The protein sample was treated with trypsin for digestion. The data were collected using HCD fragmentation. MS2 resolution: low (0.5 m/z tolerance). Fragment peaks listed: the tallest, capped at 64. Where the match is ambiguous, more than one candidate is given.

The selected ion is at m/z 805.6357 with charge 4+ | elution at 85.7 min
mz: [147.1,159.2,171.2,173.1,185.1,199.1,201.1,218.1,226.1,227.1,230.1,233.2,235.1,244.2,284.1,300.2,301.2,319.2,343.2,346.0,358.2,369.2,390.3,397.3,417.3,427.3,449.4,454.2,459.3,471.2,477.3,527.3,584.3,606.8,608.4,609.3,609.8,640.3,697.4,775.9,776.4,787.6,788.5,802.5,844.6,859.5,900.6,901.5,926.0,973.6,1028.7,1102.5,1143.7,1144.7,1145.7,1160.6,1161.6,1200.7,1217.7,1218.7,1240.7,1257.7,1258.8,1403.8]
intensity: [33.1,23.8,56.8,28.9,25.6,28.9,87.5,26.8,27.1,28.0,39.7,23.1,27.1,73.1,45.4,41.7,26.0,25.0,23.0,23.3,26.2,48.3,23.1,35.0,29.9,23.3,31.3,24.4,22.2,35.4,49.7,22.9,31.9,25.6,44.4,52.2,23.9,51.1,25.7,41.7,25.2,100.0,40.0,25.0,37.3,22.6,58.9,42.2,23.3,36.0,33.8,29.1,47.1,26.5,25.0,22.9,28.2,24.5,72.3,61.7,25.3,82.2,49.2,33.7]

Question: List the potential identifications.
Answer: KDPEGLFLQDNIVAEFSVDENGH(+57.02)MSATAK [0.85]

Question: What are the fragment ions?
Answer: y1 (147.1), b3²⁺ (171.2), y2 (218.1), b2-H2O (226.1), b2 (244.2), y3 (319.2), y4 (390.3), y5-H2O (459.3), y5 (477.3), b5 (527.3), y6 (608.4), b6 (640.3), y14²⁺ (775.9), b7 (787.6), b7 isotope (788.5), y7 (802.5), y8 (859.5), b8 (900.6), b8 isotope (901.5), y9 (973.6), b9 (1028.7), y10 (1102.5), b10 (1143.7), b10 isotope (1144.7), y21²⁺ (1160.6), b22-H2O²⁺ or y11-NH3 (1200.7), y11 (1217.7), y11 isotope (1218.7), b11-NH3 (1240.7), b11 (1257.7), b11 isotope (1258.8), y13 (1403.8)

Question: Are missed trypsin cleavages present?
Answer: The count is 1, after K1.

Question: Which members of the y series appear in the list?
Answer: y1, y2, y3, y4, y5, y6, y7, y8, y9, y10, y11, y13, y14 and y21.